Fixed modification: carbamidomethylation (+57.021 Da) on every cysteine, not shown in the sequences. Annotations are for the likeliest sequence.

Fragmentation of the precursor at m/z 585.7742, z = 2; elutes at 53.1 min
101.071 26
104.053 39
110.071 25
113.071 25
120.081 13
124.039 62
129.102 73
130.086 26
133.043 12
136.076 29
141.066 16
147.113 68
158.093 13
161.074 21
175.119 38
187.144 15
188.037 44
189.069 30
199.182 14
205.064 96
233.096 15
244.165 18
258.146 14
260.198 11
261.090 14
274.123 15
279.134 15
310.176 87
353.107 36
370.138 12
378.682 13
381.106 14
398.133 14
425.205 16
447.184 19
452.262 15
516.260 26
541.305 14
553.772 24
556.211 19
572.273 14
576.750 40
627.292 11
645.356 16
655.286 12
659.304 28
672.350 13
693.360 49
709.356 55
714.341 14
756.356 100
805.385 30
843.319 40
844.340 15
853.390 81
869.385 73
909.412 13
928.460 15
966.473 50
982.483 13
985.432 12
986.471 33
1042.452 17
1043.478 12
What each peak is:
- 147.113: y1 +K
- 260.198: y2 +L
- 693.360: y7
- 853.390: y8 +C
- 966.473: y9 +I
- 205.064: b2 +GM[Oxidation]
- 129.102: y1-H2O
- 130.086: y1-NH3
- 141.066: b2-CH4SO
- 553.772: prec-CH4SO^2
- 104.053: imm. M
- 133.043: imm. C(cam)
Possible identities:
* GM[Oxidation]ICGSSAMLK (0.90)
Mods: oxidation on M2
Elemental formula: C46H83N13O16S3
Measured neutral mass: 1169.534 Da
Likely interfering peptide: QGDNPSFDYK, 2+, precursor 585.76. Ions: y2 310.176, y3 425.205, y4 572.273, y5 659.304, y6 756.356, y8 985.432, y9 1042.452

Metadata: The proteins underwent trypsin digestion. Data were collected with HCD fragmentation on Orbitrap Exploris 480.